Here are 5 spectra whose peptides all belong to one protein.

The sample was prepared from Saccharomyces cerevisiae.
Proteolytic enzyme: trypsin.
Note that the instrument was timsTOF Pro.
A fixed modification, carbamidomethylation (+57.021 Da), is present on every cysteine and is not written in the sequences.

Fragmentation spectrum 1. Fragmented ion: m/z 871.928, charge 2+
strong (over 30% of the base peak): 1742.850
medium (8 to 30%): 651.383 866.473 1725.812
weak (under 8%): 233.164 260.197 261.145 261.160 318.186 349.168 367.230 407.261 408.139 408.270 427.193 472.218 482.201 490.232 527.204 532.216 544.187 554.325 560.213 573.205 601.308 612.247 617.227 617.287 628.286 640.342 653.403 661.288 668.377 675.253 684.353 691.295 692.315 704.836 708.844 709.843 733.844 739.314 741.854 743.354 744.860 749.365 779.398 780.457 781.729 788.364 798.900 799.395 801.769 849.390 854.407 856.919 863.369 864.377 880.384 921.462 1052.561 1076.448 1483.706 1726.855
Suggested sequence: FLGGDSNWSQPFFIK (99%)
Marked peaks: 260.20 = y2 | 407.26 = y3 | 554.33 = y4 | 651.38 = y5 | 866.47 = y7 | 1052.56 = y8 | 741.85 = y13++ | 261.16 = b2 | 318.19 = b3 | 490.23 = b5 | 691.30 = b7 | 704.84 = y12-NH3++ | 472.22 = b5-H2O | 233.16 = a2 | 1742.85 = precursor

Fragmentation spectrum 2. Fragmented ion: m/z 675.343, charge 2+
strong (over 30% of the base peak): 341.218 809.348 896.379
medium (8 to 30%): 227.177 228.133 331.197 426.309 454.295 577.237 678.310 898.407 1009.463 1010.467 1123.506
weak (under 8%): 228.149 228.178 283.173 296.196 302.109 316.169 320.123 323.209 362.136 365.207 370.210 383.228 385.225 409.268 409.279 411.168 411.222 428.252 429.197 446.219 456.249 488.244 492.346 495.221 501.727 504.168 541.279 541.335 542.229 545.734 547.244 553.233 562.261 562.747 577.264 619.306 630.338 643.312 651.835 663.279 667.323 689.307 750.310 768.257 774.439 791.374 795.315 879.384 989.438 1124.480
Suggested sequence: LLNISMTMDSPK (99%)
Marked peaks: 331.20 = y3 | 446.22 = y4 | 577.26 = y5 | 678.31 = y6 | 809.35 = y7 | 896.38 = y8 | 1009.46 = y9 | 1123.51 = y10 | 562.26 = y10++ | 227.18 = b2 | 341.22 = b3 | 454.30 = b4 | 541.34 = b5 | 429.20 = y4-NH3 | 323.21 = b3-H2O | 228.13 = internal LN | 320.12 = internal SMT | 428.25 = internal LNIS

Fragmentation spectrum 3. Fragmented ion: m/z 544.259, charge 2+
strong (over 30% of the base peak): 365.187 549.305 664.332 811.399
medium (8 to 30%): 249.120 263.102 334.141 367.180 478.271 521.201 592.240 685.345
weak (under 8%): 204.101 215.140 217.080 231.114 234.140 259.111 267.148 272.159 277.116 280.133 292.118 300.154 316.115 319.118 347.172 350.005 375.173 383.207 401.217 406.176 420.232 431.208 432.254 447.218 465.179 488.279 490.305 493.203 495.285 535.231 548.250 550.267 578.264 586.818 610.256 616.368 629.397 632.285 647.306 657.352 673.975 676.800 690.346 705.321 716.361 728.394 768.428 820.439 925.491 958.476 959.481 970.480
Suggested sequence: EFFDAIMSK (99%)
Marked peaks: 234.14 = y2 | 365.19 = y3 | 478.27 = y4 | 549.31 = y5 | 664.33 = y6 | 811.40 = y7 | 958.48 = y8 | 277.12 = b2 | 610.26 = b5 | 347.17 = y3-H2O | 647.31 = y6-NH3 | 259.11 = b2-H2O | 406.18 = b3-H2O | 521.20 = b4-H2O | 592.24 = b5-H2O | 705.32 = b6-H2O | 249.12 = a2 | 263.10 = internal FD | 300.15 = internal DAI | 334.14 = internal FDA

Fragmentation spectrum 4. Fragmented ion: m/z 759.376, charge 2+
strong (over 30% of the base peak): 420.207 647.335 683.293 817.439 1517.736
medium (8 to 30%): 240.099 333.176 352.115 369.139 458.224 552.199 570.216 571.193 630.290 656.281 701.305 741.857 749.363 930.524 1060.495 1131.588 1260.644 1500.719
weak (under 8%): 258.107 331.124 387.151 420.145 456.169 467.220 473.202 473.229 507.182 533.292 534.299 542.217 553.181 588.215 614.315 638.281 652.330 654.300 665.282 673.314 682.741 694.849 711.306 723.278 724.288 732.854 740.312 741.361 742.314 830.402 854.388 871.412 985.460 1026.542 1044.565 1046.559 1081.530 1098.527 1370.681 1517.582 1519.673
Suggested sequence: EQESNLGINISEGK (99%)
Marked peaks: 333.18 = y3 | 420.21 = y4 | 533.29 = y5 | 647.34 = y6 | 817.44 = y8 | 930.52 = y9 | 1044.57 = y10 | 1131.59 = y11 | 1260.64 = y12 | 694.85 = y13++ | 258.11 = b2 | 387.15 = b3 | 588.22 = b5 | 701.31 = b6 | 871.41 = b8 | 985.46 = b9 | 1098.53 = b10 | 1026.54 = y10-H2O | 1370.68 = y13-H2O | 240.10 = b2-H2O | 369.14 = b3-H2O | 456.17 = b4-H2O | 570.22 = b5-H2O | 571.19 = b5-NH3 | 683.29 = b6-H2O | 740.31 = b7-H2O | 854.39 = b8-NH3 | 1081.53 = b10-NH3 | 673.31 = a6 | 1517.74 = precursor | 331.12 = internal ESN

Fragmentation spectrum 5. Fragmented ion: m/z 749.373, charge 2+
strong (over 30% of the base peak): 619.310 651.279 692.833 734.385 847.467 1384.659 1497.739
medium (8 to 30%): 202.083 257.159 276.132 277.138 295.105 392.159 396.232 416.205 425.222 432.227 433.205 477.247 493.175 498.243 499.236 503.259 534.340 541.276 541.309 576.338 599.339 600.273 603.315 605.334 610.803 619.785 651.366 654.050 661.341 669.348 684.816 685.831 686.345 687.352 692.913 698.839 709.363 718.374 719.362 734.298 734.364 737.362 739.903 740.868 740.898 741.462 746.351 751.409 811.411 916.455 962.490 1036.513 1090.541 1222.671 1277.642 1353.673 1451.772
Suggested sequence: IM(ox)FQDIGCSLGLK (99%)
Marked peaks: 734.39 = y7 | 847.47 = y8 | 962.49 = y9 | 1090.54 = y10 | 619.31 = y11++ | 1384.66 = y12 | 692.83 = y12++ | 651.28 = b5 | 610.80 = y11-NH3++ | 746.35 = b6-H2O | 740.87 = precursor-NH3++ | 1497.74 = precursor

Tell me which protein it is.
Intermembrane lipid transfer protein VPS13 (VPS13, Q07878).